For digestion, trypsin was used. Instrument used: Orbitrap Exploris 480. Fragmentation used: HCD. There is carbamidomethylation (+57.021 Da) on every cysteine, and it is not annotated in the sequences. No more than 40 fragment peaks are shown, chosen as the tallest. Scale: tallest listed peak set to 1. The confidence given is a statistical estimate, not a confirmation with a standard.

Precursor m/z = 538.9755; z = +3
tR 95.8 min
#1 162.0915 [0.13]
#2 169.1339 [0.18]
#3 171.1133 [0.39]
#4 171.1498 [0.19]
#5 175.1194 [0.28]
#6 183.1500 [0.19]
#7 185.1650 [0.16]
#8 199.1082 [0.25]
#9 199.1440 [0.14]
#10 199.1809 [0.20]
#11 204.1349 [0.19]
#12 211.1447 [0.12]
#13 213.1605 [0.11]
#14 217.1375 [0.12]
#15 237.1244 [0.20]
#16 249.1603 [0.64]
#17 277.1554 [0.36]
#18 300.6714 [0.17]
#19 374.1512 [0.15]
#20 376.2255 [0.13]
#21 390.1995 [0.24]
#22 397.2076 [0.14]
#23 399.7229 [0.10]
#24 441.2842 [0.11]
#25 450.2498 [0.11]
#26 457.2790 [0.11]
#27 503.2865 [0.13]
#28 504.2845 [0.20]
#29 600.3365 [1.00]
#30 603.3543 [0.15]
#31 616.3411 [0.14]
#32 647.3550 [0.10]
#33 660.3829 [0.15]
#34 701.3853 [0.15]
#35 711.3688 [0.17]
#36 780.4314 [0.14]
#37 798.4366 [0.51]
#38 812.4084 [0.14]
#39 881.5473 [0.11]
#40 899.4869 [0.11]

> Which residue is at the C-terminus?
Lysine (K)

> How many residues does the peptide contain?
Its length is 16 residues.

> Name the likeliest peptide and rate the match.
YIVVAGITPTPLGEGK
ID confidence: confident

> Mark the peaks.
y2+ = 204.1349, y4+ = 390.1995, y5+ = 503.2865, y6+ = 600.3365, y6++ = 300.6714, y7+ = 701.3853, y8+ = 798.4366, y8++ = 399.7229, y9+ = 899.4869, y9++ = 450.2498, b2+ = 277.1554, b3+ = 376.2255, b6+ = 603.3543, y8-H2O+ = 780.4314, b4-H2O+ = 457.2790, a2+ = 249.1603, int. VA = 171.1133, int. VV-CO = 171.1498, int. PL-CO = 183.1500, int. IV-CO = 185.1650, int. TP = 199.1082, int. VV = 199.1440, int. PL = 211.1447, int. IV = 213.1605, int. TPTP = 397.2076

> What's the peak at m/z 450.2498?
The ion at m/z 450.2498 is y9++, corresponding to the last 9 residues (TPTPLGEGK), charge 2+.